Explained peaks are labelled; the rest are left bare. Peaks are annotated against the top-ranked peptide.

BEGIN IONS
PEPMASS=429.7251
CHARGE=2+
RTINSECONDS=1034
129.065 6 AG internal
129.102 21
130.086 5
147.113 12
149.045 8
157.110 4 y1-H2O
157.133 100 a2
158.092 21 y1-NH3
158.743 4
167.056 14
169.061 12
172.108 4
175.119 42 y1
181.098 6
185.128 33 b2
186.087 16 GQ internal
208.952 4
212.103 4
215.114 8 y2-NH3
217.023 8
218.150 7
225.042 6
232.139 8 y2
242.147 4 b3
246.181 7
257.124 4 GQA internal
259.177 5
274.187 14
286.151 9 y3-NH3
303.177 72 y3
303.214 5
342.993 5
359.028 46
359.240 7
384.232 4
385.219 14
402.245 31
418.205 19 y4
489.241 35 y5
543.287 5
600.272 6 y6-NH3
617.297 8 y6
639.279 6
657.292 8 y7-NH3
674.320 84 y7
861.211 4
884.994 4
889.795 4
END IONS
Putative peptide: ALGQADAGR
Estimated confidence: confident, 99%
Modifications: none
Formula: C34H59N13O13
Theoretical neutral mass: 857.4355 Da
Mass error: +0.1 ppm
Cleavages seen: 7 of 8
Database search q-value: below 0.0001
Organism: Proteus mirabilis
Measured neutral mass: 857.436 Da
Residues whose order the peaks leave open: A1-L2

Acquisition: The study covers Candida albicans and Proteus mirabilis HI4320. Conditions of this sample: strain: HI4320; medium: KBM cell culture medium; treatment: none (unconditioned medium); time: 5 h. Peptides were produced with trypsin as the protease. The mass spectrometer used for acquisition was Q Exactive HF.